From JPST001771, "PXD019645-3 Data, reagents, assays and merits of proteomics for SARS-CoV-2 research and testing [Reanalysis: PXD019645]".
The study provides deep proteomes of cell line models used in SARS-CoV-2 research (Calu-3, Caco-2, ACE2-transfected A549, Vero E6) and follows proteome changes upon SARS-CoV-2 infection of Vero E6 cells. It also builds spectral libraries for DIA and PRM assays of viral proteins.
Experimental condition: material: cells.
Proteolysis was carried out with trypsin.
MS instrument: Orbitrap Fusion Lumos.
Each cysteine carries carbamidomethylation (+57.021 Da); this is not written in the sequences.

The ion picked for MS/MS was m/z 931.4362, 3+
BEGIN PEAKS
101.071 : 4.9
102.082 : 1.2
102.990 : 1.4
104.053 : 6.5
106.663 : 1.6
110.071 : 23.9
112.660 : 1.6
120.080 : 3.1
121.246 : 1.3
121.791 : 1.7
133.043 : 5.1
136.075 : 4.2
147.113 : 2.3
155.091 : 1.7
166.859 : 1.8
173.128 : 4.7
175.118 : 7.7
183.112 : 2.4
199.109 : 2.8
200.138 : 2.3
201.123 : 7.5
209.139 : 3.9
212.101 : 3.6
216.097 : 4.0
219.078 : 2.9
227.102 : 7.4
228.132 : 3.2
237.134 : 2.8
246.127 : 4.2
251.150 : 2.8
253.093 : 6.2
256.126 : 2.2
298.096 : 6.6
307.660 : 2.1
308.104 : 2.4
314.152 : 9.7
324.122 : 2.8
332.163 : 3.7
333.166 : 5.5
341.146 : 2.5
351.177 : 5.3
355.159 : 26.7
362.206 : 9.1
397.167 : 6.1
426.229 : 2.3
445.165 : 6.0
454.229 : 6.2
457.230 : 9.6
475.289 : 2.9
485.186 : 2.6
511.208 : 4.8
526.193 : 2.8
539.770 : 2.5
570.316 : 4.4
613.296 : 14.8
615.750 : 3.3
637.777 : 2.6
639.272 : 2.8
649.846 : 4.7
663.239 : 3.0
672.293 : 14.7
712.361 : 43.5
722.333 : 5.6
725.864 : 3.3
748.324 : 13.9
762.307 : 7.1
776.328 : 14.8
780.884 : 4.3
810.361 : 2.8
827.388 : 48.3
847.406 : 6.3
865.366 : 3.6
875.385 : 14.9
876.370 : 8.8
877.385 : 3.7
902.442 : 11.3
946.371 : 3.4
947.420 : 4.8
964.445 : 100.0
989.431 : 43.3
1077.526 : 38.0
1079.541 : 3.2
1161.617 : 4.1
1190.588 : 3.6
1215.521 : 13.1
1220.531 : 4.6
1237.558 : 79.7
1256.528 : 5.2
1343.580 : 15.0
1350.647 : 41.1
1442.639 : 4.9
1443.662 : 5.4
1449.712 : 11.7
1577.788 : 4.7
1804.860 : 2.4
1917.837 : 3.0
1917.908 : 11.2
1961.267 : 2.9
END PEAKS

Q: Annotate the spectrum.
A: 175.12 is y1 +R | 613.30 is y5 | 712.36 is y6 +V | 827.39 is y7 +D | 964.45 is y8 +H | 1077.53 is y9 +I | 1237.56 is y10 +C | 1350.65 is y11 +I | 1449.71 is y12 +V | 1577.79 is y13 +Q | 902.44 is y15++ +PE | 1917.91 is y16 +N | 201.12 is b2 +IS | 332.16 is b3 +M | 639.27 is b5 +FC | 776.33 is b6 +H | 875.39 is b7 +V | 989.43 is b8 +N | 1215.52 is b10 +PE | 1343.58 is b11 +Q | 672.29 is b11++ | 1442.64 is b12 +V | 810.36 is y7-NH3 | 947.42 is y8-NH3 | 1220.53 is y10-NH3 | 780.88 is y13-NH3++ | 183.11 is b2-H2O | 314.15 is b3-H2O | 173.13 is a2 | 748.32 is a6 | 199.11 is internal PE-CO | 200.14 is internal QV-CO | 209.14 is internal HV-CO | 212.10 is internal NP | 219.08 is internal SM | 227.10 is internal PE | 228.13 is internal QV | 237.13 is internal HV | 251.15 is internal IH | 253.09 is internal HD | 298.10 is internal CH | 308.10 is internal FC | 341.15 is internal NPE | 351.18 is internal HVN | 355.16 is internal PEQ | 397.17 is internal CHV | 445.17 is internal FCH | 454.23 is internal PEQV | 511.21 is internal CHVN | 101.07 is Q immonium | 104.05 is M immonium | 110.07 is H immonium | 120.08 is F immonium | 133.04 is C(cam) immonium | 136.08 is Y immonium

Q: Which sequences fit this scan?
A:
1) ISMFCHVNPEQVICIHDVSSTYR: 99%

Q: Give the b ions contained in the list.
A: b2, b3, b5, b6, b7, b8, b10, b11 and b12.

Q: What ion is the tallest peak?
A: The m/z 964.445 peak is y8, meaning the last 8 residues (HDVSSTYR), charge 1+.

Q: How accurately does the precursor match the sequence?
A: The m/z calculates to 931.4366, so the error is -0.4 ppm.

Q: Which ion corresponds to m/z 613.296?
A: The peak at m/z 613.296 is assigned to y5, which represents the last 5 residues (SSTYR), charge 1+.